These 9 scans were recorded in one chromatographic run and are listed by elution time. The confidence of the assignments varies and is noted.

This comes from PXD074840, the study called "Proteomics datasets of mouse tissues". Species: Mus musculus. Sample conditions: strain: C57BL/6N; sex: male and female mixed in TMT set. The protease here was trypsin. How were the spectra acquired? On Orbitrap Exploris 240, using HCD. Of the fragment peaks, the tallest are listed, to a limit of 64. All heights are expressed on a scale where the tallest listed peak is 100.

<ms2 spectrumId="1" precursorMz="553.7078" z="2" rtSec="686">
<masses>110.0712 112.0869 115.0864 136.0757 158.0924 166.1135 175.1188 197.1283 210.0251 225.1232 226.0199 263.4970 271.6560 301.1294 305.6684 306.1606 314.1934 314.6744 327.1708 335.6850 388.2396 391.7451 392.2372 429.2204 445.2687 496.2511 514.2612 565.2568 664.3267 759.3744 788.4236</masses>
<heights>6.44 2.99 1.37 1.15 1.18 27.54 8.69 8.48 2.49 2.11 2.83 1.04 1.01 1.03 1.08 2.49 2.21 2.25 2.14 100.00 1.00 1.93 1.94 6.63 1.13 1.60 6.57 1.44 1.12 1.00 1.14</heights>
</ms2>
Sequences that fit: no peptide assigned

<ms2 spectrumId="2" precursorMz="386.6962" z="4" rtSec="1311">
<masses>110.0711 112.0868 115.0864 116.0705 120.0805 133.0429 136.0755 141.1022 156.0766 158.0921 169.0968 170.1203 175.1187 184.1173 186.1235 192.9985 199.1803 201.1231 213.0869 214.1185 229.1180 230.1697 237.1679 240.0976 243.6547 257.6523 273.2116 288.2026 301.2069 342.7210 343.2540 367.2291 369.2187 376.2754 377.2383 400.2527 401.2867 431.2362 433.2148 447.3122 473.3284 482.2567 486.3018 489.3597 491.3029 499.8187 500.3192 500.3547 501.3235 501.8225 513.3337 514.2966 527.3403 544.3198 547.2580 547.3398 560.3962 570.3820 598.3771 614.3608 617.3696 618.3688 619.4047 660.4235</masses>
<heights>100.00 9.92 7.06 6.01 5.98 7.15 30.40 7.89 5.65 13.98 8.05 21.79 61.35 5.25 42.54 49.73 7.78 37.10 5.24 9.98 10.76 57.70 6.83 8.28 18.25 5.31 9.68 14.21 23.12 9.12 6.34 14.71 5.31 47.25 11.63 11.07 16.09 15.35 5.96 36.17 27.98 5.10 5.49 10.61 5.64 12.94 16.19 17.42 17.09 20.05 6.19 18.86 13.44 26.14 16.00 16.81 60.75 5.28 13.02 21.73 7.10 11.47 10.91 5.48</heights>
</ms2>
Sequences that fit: no confident match

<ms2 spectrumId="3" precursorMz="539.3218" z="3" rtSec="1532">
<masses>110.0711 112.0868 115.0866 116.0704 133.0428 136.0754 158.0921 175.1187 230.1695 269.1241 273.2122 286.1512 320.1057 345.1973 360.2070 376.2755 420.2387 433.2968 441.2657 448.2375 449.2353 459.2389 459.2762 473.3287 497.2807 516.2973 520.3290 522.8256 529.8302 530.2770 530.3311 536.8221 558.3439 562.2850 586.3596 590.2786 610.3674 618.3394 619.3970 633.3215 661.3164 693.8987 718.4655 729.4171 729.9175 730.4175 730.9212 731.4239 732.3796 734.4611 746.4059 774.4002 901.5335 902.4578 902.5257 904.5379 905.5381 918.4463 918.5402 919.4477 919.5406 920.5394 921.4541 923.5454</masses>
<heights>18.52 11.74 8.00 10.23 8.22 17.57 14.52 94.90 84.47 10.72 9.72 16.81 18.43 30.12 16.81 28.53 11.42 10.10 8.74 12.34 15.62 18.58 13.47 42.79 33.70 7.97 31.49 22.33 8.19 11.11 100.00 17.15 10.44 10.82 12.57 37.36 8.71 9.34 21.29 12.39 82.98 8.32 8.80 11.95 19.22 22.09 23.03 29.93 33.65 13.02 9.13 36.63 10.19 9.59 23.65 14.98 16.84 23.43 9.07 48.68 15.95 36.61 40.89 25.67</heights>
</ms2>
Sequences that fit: no peptide assigned
Some peaks fit a peptide that may have been co-isolated: (tmt)-DNMALQR (2+, m/z 538.79): 175.1187 = y1 | 459.2389 = b2 | 590.2786 = b3 | 618.3394 = y5 | 661.3164 = b4 | 732.3796 = y6 | 774.4002 = b5 | 902.4578 = b6

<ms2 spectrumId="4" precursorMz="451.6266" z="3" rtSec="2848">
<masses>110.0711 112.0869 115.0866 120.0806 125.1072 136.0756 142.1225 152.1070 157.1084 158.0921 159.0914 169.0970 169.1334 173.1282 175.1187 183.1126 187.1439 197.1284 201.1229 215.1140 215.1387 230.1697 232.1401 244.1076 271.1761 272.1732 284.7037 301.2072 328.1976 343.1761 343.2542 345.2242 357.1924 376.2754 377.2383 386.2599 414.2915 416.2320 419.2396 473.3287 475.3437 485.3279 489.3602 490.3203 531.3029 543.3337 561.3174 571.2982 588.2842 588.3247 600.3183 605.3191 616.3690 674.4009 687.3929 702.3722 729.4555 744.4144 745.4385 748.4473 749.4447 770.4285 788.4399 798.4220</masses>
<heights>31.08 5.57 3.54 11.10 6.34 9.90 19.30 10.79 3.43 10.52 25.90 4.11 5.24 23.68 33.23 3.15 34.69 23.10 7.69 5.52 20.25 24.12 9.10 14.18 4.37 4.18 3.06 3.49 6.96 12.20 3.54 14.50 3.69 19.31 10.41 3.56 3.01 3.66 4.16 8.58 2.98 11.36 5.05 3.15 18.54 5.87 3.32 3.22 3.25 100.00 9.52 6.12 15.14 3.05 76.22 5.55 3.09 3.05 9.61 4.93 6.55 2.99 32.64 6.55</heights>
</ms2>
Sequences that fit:
1. (tmt)-ALELAHLK(tmt) [0.50]
Fragment assignments: 110.0711 = Imm-H | 230.1697 = tag ion | 301.2072 = b1 | 376.2754 = y1 | 414.2915 = b2 | 489.3602 = y2 | 543.3337 = b3

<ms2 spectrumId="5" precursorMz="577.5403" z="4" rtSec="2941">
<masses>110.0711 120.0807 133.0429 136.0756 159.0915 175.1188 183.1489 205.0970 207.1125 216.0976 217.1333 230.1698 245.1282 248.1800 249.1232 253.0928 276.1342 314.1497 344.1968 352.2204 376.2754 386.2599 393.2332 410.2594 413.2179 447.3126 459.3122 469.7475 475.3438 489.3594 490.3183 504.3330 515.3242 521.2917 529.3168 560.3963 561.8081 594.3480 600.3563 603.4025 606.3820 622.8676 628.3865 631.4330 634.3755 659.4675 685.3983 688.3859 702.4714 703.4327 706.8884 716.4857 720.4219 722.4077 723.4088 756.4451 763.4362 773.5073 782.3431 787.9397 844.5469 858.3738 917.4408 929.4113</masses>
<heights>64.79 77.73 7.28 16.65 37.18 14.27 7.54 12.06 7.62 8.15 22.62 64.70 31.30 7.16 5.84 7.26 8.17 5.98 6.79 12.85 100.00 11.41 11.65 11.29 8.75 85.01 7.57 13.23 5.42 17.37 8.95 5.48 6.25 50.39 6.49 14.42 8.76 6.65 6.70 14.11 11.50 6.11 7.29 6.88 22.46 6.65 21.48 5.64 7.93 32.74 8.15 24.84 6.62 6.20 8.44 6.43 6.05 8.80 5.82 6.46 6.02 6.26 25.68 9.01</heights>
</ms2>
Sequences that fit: no confident match

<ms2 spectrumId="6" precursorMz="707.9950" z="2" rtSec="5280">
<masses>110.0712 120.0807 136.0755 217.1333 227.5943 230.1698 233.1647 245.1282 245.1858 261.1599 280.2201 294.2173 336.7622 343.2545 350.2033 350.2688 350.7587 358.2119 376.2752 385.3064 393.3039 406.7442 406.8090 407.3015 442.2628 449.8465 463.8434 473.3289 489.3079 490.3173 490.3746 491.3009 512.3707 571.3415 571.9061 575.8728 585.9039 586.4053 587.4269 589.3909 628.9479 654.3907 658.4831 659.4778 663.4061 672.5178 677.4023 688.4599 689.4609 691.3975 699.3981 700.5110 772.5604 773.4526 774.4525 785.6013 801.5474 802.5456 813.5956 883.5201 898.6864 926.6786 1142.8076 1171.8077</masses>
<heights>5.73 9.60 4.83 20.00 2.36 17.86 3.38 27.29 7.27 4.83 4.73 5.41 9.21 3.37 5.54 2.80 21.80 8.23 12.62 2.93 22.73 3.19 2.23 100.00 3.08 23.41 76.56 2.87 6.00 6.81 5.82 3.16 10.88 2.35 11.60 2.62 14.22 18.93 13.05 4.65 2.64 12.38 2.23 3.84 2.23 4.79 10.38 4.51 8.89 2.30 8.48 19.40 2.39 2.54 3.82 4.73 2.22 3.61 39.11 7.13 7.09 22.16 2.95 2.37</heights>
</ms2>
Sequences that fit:
1. (tmt)-K(tmt)ILIPFLL [0.80]
Fragment assignments: 120.0807 = Imm-F | 230.1698 = tag ion | 245.1858 = y2 | 358.2119 = int(IPF) | 463.8434 = b4 2+ | 489.3079 = y4 | 512.3707 = b5 2+ | 585.9039 = b6 2+ | 586.4053 = b6 2+ 13C | 587.4269 = b1 | 672.5178 = a2 | 700.5110 = b2 | 785.6013 = a3 | 813.5956 = b3 | 898.6864 = a4 | 926.6786 = b4
Likely also present: (tmt)-IVFVLC(cam)SALNPWNK(tmt) (3+, m/z 707.08): 376.2752 = y1 | 490.3173 = y2 | 589.3909 = b3 | 688.4599 = b4 | 773.4526 = y4 | 801.5474 = b5

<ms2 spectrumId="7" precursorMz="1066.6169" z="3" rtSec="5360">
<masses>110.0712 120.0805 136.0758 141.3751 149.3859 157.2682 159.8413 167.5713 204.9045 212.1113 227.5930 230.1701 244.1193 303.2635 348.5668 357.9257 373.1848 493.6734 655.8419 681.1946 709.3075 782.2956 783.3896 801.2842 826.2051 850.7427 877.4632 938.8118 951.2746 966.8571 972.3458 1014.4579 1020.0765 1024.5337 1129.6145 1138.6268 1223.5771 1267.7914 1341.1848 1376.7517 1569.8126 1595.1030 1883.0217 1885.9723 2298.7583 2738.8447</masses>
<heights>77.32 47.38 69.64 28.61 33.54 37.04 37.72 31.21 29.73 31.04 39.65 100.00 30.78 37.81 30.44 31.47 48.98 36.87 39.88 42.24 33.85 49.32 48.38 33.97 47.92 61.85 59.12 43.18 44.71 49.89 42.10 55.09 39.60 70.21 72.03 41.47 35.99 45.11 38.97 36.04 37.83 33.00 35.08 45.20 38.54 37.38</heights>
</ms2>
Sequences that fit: no peptide assigned

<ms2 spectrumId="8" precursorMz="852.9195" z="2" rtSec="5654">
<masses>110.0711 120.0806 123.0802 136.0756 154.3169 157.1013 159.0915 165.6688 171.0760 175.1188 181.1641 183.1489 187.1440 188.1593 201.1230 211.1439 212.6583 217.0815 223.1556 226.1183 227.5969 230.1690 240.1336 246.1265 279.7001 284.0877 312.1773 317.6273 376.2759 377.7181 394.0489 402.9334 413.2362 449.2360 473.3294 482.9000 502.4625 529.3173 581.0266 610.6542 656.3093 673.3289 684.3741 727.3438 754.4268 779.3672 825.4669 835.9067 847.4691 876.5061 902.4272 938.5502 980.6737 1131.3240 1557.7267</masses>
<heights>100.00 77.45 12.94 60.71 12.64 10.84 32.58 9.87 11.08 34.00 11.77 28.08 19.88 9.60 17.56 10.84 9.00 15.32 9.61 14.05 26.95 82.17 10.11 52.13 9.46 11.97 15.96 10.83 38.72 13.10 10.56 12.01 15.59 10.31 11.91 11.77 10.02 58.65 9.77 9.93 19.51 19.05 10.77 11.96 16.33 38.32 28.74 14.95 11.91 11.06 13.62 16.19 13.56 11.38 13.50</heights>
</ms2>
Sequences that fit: unknown

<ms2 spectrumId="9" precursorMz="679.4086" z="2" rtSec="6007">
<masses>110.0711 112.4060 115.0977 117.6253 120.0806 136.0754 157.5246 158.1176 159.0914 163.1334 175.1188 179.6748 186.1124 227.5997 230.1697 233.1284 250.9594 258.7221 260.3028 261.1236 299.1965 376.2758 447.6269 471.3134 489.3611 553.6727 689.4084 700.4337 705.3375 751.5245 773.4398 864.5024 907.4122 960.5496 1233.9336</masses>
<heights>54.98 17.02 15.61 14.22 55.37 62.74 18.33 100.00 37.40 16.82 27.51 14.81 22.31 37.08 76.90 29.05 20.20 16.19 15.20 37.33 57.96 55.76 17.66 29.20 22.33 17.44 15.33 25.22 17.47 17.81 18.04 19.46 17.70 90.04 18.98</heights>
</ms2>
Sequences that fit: none found